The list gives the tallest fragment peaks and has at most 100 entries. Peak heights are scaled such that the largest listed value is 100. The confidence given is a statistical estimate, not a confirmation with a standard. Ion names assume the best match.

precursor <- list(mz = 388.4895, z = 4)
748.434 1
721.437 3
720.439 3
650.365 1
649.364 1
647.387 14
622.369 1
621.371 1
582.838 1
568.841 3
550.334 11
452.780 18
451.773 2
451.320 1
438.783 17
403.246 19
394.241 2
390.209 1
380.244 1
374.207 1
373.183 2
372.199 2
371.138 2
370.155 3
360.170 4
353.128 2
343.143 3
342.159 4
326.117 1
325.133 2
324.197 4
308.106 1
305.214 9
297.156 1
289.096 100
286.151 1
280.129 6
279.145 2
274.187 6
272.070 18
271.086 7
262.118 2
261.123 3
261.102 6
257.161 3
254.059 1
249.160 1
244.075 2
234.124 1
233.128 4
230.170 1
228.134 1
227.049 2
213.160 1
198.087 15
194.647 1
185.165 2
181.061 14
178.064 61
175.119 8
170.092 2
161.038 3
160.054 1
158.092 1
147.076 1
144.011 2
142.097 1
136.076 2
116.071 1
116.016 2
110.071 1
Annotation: 175.12 (y1 +R), 274.19 (y2 +V), 550.33 (y4 +YI), 647.39 (y5 +P), 324.20 (y5++), 286.15 (b2 +ER), 373.18 (b3 +S), 403.25 (b4++ +K[TMTpro]), 452.78 (b5++ +V), 582.84 (b7++ +PY), 158.09 (y1-NH3), 257.16 (y2-NH3), 394.24 (b4-H2O++), 374.21 (internal PYI), 136.08 (imm(Y)), 305.21 (tag ion)
Candidate: ERSK[TMTpro]VPYIVR
P(correct): 99%
PTMs: a TMTpro tag on K4
Calculated monoisotopic mass: 1549.9265 Da
Explained intensity: 24%
Observed mass: 1549.929 Da

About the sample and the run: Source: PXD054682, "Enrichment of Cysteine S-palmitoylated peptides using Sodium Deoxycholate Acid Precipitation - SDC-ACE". The study covers Acyrthosiphon pisum and Mus musculus. Experimental condition: material: tissue membrane protein fraction (pooled TMT mix of six tissues); tmt channels: kidney, heart, brain, liver, brown adipose tissue, white adipose tissue (2 replicates each), tissue mixture; extract: SDC-ACE enriched de-palmitoylated peptides; method: TMTpro labelling, high pH RP fractionation, Orbitrap Exploris 480, HCD; fraction: high pH fraction 05. For digestion, trypsin was used. Ion dissociation was performed by HCD.